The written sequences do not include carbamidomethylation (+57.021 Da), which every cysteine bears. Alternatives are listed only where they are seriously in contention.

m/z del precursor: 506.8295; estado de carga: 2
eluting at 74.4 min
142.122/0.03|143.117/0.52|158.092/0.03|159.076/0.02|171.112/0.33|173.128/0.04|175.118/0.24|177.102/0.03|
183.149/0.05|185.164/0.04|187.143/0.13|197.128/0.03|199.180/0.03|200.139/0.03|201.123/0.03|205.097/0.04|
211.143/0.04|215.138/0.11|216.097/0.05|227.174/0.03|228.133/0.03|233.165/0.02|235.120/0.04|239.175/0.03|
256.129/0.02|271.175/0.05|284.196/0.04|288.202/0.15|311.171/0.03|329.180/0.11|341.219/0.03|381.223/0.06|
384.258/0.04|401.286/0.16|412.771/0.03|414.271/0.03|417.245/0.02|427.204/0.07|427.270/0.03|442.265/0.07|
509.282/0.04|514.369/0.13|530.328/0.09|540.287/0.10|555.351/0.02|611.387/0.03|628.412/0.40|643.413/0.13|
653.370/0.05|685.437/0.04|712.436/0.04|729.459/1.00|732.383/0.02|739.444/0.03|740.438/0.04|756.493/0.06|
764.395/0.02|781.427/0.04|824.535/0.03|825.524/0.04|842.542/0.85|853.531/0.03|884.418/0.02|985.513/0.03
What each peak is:
ion	m/z
y6	729.46
y7	842.54
a2	143.12
y5	628.41
b2	171.11
y1	175.12
y3	401.29
y2	288.20
internal IT-28	187.14
y4	514.37
internal ITN	329.18
internal IT	215.14
internal ITNI	442.27
internal TN	216.10
y2-17	271.18
b3	284.20
y7-17	825.52
y3-17	384.26
y6-17	712.44
internal NIL	341.22
internal IT-18	197.13
y7-18	824.54
internal IL-28	199.18
y1-17	158.09
internal ITN-18	311.17
internal NI-28	200.14
internal NI	228.13
y5-17	611.39
internal IL	227.17
y7-18(2+)	412.77
Proposed sequence: AVITNILLR
Estimated confidence: 0.99
PTMs: none; Elemental formula: C46H85N13O12; Calculated monoisotopic mass: 1011.6441 Da; Mass error: +0.4 ppm; Matched intensity: 77%; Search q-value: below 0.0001; Measured neutral mass: 1011.644 Da; Order taken from the database: A1-V2

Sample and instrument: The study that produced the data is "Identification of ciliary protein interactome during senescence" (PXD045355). Sample from Homo sapiens. Proteins were proteolysed with trypsin. Spectra from Q Exactive.